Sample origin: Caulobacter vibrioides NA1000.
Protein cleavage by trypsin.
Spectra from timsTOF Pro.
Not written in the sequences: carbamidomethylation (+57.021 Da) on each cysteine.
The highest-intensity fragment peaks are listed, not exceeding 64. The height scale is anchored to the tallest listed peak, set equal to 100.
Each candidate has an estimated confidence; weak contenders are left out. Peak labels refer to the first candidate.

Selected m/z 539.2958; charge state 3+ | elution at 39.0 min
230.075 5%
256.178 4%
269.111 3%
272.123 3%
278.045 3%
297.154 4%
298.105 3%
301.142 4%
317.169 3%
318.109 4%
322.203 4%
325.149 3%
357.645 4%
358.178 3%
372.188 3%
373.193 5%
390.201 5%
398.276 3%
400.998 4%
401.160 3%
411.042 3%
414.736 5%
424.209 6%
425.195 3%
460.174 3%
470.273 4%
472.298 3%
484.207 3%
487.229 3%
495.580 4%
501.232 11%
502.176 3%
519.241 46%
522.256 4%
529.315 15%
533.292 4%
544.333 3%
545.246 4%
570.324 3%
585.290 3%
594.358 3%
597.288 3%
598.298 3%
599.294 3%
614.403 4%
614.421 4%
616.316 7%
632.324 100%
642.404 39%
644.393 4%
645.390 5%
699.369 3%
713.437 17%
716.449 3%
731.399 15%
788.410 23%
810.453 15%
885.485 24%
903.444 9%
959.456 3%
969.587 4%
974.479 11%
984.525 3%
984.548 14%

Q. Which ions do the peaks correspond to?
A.
  272.12 int DGV
  372.19 y4-H2O+
  373.19 int MGIA
  390.20 y4+
  414.74 b8++
  472.30 b4+
  501.23 y5-H2O+
  519.24 y5+
  529.32 b5+
  533.29 parent-H2O+++
  614.40 a6+
  632.32 y6+
  642.40 b6+
  713.44 b7+
  731.40 y7+
  788.41 y8+
  810.45 b8-H2O+
  885.49 b9+
  903.44 y9+
  974.48 y10+
  984.55 b10+

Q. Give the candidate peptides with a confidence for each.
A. KLVMGIADGVLEADGK (confident)